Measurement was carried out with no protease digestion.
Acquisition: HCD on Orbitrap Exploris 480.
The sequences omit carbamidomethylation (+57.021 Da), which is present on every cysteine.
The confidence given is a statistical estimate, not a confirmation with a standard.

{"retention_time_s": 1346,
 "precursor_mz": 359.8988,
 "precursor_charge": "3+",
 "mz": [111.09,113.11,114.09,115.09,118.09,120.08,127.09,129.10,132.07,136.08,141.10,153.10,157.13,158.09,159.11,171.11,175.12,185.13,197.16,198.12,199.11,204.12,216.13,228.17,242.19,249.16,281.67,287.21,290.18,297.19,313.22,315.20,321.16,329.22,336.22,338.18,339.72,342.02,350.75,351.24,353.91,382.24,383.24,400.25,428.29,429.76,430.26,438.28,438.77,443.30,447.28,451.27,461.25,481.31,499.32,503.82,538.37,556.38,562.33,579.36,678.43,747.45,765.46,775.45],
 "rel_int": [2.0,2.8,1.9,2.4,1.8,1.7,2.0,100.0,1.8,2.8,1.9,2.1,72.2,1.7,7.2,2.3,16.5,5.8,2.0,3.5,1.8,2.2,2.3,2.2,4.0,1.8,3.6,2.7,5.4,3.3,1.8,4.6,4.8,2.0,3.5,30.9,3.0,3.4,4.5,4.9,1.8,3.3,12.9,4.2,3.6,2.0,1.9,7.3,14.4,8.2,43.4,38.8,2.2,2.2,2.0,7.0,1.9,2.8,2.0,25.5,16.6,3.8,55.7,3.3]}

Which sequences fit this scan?
AIKSVKIYR
Probability: 99%

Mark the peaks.
136.08 [immonium Y], 157.13 [a2], 158.09 [y1-NH3], 175.12 [y1], 185.13 [b2], 198.12 [int(KS-H2O)], 216.13 [int(KS)], 228.17 [int(VK)], 242.19 [int(IK)], 281.67 [y4-NH3++], 290.18 [y4++], 297.19 [int(KSV-H2O)], 313.22 [b3], 315.20 [int(KSV)], 321.16 [y2-NH3], 329.22 [int(IKS)], 336.22 [y8+++], 338.18 [y2], 339.72 [y5++], 382.24 [b4-H2O], 383.24 [y6++], 428.29 [int(IKSV)], 438.28 [y7-H2O++], 438.77 [y7-NH3++], 443.30 [int(KSVK)], 447.28 [y7++], 451.27 [y3], 481.31 [b5-H2O], 499.32 [b5], 503.82 [y8++], 562.33 [y4-NH3], 579.36 [y4], 678.43 [y5], 747.45 [y6-H2O], 765.46 [y6]